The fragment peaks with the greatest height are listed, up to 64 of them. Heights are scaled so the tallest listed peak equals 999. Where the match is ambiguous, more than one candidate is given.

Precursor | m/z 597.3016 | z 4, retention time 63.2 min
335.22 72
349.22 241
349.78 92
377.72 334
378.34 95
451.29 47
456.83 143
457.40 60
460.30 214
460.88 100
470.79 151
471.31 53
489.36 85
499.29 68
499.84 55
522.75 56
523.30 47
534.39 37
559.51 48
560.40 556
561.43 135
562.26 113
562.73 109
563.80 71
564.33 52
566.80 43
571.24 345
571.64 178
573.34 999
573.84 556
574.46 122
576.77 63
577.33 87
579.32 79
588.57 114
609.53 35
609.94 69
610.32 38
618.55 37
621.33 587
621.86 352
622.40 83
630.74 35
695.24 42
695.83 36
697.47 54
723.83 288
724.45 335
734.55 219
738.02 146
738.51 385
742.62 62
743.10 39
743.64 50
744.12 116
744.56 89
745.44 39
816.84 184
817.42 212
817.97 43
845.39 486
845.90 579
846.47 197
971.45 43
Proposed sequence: [+304.2071]-ALAHGWGEDPEAASRPFDR 0.99
Theoretical neutral mass: 2385.1786 Da
Explained intensity: 45%
Cleavages seen: 10 of 18
Protein: 3-oxoacyl-[acyl-carrier-protein] synthase 2 (KY5_6718, A0A291QJQ2)
Location: 213-231
Species: Streptomyces formicae
Annotated peaks:
335.22 72 unknown
349.22 241 b4 2+
349.78 92 unknown
377.72 334 b5 2+
378.34 95 unknown
451.29 47 unknown
456.83 143 unknown
457.40 60 unknown
460.30 214 y8 2+
460.88 100 unknown
470.79 151 b6 2+
471.31 53 unknown
489.36 85 b2
499.29 68 b7 2+
499.84 55 unknown
522.75 56 unknown
523.30 47 unknown
534.39 37 y4
559.51 48 unknown
560.40 556 b3
561.43 135 b3 isotope
562.26 113 unknown
562.73 109 unknown
563.80 71 unknown
564.33 52 unknown
566.80 43 unknown
571.24 345 unknown
571.64 178 unknown
573.34 999 y10 2+
573.84 556 unknown
574.46 122 unknown
576.77 63 unknown
577.33 87 unknown
579.32 79 unknown
588.57 114 unknown
609.53 35 unknown
609.94 69 unknown
610.32 38 unknown
618.55 37 unknown
621.33 587 b9 2+
621.86 352 unknown
622.40 83 unknown
630.74 35 y11 2+
695.24 42 y12 2+
695.83 36 unknown
697.47 54 b4
723.83 288 y13 2+
724.45 335 unknown
734.55 219 b11 2+
738.02 146 unknown
738.51 385 unknown
742.62 62 unknown
743.10 39 unknown
743.64 50 unknown
744.12 116 unknown
744.56 89 unknown
745.44 39 unknown
816.84 184 y14 2+
817.42 212 unknown
817.97 43 unknown
845.39 486 y15 2+
845.90 579 unknown
846.47 197 unknown
971.45 43 unknown

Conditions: The specimen is from Streptomyces formicae. Sample conditions: material: whole-cell biomass; medium: SFM agar; time: 5 days growth. The digestion used trypsin. Acquisition details: instrument Orbitrap Eclipse, fragmentation CID. Expect fragment mass errors of up to 0.5 m/z.